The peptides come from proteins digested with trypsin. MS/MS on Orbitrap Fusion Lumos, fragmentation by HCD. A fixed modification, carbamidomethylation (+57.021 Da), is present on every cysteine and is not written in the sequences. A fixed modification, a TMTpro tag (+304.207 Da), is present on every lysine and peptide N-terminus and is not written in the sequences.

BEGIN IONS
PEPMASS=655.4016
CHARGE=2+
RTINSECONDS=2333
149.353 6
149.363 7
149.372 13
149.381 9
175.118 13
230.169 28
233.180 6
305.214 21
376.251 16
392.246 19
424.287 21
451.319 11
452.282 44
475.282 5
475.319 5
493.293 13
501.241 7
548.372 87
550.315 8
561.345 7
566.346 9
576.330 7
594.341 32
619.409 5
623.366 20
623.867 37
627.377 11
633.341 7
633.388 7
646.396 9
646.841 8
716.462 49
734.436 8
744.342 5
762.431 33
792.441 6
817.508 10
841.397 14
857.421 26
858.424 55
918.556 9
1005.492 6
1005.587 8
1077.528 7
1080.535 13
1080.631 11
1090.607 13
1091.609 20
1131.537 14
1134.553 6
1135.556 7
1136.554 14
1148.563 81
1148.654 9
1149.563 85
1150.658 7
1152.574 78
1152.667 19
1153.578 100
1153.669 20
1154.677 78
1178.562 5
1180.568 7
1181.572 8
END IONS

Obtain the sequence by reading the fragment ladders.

Taking the precursor at m/z 655.4016 with its charge of 2+, we get a neutral mass of 1308.789 Da.

Reading from the C-terminal end, the y series starts at water plus a proton (19.018):
y1 451.319: +432.301 = K(+304.21)
y2 548.372: +97.053 = P
y3 619.409: +71.037 = A
y4 716.462: +97.053 = P
y5 817.508: +101.046 = T
y6 918.556: +101.048 = T
What is left from the last y ion to MH+: 391.24 = S with the terminal +304.21

Reading from the N-terminal end, the b series starts at a proton (1.007):
b1 392.246: +391.239 = S with the terminal +304.21
b2 493.293: +101.047 = T
b3 594.341: +101.048 = T
b5 762.431: +168.090 = perhaps A + P (order unknown)
Subtract the last b ion from the whole peptide (MH+, less water): 529.35 = perhaps K(+304.21) + P (order unknown)

The peptide STTPAPK is the match, with a theoretical mass of 1308.790 Da.

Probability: 99%
Annotated peaks: 305.214 is tag ion, 392.246 is b(1), 451.319 is y(1), 475.282 is b(2)-H2O, 493.293 is b(2), 548.372 is y(2), 566.346 is a(3), 576.330 is b(3)-H2O, 594.341 is b(3), 619.409 is y(3), 646.396 is precursor-H2O²⁺, 716.462 is y(4), 734.436 is a(5), 762.431 is b(5), 817.508 is y(5), 918.556 is y(6)